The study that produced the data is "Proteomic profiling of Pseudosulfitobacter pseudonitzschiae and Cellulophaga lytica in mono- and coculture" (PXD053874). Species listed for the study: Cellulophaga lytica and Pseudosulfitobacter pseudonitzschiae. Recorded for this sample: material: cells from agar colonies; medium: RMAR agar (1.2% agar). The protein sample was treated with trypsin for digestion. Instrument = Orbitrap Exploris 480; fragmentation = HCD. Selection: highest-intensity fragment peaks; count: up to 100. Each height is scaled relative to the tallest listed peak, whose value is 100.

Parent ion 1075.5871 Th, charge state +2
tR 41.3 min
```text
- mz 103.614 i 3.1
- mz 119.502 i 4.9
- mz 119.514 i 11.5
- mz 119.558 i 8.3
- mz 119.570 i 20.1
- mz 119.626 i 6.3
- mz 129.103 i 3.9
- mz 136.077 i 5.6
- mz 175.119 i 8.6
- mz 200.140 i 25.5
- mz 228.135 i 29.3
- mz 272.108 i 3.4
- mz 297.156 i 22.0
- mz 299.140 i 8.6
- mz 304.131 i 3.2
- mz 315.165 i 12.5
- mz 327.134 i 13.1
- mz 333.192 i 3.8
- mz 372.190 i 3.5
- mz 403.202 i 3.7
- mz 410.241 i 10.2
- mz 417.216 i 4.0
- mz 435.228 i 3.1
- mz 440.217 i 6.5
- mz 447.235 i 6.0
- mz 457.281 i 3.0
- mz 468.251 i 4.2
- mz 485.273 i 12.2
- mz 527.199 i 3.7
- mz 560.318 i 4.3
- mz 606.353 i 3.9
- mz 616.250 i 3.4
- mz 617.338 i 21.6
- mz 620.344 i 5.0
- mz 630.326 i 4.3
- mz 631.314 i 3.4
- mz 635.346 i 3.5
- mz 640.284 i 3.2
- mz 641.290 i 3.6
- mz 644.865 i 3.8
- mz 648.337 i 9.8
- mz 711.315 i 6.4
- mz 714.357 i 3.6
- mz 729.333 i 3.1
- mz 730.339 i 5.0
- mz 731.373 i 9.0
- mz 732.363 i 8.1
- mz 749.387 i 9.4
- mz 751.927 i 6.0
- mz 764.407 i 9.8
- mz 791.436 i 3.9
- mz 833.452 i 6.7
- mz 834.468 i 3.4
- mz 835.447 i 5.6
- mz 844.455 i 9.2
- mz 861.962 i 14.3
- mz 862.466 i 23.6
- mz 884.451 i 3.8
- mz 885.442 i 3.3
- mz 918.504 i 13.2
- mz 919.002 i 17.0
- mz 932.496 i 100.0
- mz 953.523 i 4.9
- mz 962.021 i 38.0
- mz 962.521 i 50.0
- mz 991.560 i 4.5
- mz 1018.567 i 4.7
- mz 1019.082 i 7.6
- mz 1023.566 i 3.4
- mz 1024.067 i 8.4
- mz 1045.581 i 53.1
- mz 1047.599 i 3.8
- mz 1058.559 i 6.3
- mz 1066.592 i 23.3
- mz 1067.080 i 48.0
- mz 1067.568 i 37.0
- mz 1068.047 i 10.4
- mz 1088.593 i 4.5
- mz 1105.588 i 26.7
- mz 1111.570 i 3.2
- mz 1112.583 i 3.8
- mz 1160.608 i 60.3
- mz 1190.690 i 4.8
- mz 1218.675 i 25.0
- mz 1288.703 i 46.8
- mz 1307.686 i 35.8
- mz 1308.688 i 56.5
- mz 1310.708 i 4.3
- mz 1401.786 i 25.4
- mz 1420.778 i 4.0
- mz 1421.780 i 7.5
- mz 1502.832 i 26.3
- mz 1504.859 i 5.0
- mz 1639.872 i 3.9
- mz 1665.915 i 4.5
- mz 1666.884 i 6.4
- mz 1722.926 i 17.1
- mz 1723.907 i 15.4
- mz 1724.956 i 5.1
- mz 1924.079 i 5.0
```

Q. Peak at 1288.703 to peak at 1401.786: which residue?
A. For a gap of 113.083, the match is leucine or isoleucine (L/I), with residue mass 113.084.

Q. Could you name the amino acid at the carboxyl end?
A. Arginine (R)

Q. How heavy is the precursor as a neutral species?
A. 2149.160 Da. Working: subtract the proton mass 1.00728 from the m/z, then multiply by 2.

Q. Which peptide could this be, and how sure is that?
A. NISLGYTLKDLPAFGLNSAR
Estimated probability: 99%

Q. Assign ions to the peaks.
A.
136.077: immonium Y
175.119: y1
200.140: a2
228.135: b2
297.156: b3-H2O
315.165: b3
333.192: y3
372.190: internal GLNS
410.241: b4-H2O
435.228: internal LGYT
447.235: y4
457.281: a5
468.251: b5-NH3
485.273: b5
560.318: y5
617.338: y6
620.344: a6
630.326: b6-H2O
631.314: b6-NH3
644.865: y12 2+
648.337: b6
731.373: b7-H2O
732.363: b7-NH3
749.387: b7
751.927: y14 2+
764.407: y7
833.452: y15 2+
834.468: a8
835.447: y8
844.455: b8-H2O
861.962: y16 2+
862.466: b8
918.504: y17 2+
919.002: y17 2+ isotope
932.496: y9
953.523: y18-NH3 2+
962.021: y18 2+
962.521: y18 2+ isotope
1018.567: y19 2+
1045.581: y10
1066.592: prec-H2O 2+
1067.080: prec-NH3 2+
1105.588: b10
1160.608: y11
1218.675: b11
1288.703: y12
1401.786: y13
1502.832: y14
1665.915: y15
1722.926: y16

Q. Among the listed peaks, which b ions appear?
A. b2, b3, b5, b6, b7, b8, b10 and b11.

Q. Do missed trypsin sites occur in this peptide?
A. After K9; 1 in total.

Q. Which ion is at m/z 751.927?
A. That peak, m/z 751.927, is y14 2+: the last 14 residues (TLKDLPAFGLNSAR), charge 2+.

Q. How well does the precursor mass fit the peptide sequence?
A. We calculate m/z 1075.5839, so the error is +3.0 ppm.